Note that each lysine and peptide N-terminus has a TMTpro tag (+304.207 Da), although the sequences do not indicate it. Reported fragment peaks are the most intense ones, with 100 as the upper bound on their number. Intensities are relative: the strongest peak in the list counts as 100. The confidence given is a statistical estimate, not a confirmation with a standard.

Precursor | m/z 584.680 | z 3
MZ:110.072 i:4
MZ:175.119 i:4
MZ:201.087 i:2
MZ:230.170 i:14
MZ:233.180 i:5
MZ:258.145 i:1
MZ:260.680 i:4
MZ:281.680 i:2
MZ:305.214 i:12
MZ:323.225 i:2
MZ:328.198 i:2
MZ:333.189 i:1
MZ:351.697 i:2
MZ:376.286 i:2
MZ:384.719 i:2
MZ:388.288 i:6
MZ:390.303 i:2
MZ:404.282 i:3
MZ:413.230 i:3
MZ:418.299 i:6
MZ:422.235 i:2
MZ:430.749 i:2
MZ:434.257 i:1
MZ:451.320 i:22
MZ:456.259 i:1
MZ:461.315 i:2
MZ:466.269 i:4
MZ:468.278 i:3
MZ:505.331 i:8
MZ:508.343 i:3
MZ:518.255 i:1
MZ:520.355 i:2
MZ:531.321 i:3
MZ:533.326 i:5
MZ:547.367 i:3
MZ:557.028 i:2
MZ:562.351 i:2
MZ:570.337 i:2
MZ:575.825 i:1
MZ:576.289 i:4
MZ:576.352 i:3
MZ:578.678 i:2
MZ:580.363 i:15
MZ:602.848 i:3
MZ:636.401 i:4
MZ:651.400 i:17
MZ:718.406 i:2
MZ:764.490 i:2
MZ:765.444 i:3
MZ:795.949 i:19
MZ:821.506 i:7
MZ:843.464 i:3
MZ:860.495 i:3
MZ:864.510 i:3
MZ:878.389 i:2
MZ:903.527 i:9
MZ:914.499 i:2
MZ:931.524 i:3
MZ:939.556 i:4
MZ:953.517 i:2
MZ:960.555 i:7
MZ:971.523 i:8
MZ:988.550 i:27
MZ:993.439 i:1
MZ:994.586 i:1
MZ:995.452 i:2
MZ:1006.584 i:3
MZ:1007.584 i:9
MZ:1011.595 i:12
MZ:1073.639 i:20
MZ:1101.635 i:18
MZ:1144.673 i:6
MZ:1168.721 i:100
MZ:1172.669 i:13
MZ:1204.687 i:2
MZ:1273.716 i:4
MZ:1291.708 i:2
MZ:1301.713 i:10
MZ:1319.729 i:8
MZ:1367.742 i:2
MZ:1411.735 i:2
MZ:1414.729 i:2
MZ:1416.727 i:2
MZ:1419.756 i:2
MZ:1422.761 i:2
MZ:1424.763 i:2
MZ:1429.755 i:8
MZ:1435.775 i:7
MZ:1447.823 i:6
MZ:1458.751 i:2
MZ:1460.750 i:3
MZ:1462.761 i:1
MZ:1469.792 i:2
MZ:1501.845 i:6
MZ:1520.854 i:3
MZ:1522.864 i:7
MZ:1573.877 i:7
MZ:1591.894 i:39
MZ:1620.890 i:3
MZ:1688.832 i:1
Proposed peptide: RSPGTGAGLAEK (0.99)
Mods: only the fixed ones; Bonds covered: 8 of 11; Protein: Gap junction beta-1 protein (Gjb1, P28230); Position in protein: 265-276; Protein's organism: Mus musculus; Order not fixed by the main ion series: P3-G6
Matched peaks: 451.320 [y1] | 580.363 [y2] | 651.400 [y3] | 764.490 [y4] | 821.506 [y5] | 1204.687 [y10] | 602.848 [y10(2+)] | 1291.708 [y11] | 461.315 [b1] | 860.495 [b6] | 430.749 [b6(2+)] | 931.524 [b7] | 466.269 [b7(2+)] | 988.550 [b8] | 1101.635 [b9] | 1172.669 [b10] | 1301.713 [b11] | 562.351 [y2-H2O] | 281.680 [y2-H2O(2+)] | 1273.716 [y11-H2O] | 531.321 [b2-NH3] | 843.464 [b6-NH3] | 422.235 [b6-NH3(2+)] | 914.499 [b7-NH3] | 971.523 [b8-NH3] | 520.355 [a2] | 960.555 [a8] | 1073.639 [a9] | 1144.673 [a10] | 578.678 [precursor-H2O(3+)] | 305.214 [whole tag]

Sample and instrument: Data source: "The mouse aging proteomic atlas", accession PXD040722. The biological material was derived from Mus musculus. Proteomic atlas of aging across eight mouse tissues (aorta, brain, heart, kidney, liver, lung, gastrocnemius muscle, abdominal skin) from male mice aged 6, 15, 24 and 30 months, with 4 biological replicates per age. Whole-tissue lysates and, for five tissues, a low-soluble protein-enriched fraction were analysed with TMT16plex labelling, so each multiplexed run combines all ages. Conditions of this sample: strain: C57BL/6J; genotype: wild type; mixed in run: ages 6, 15, 24 and 30 months. Digestion: trypsin. Instrument: Orbitrap Fusion Lumos.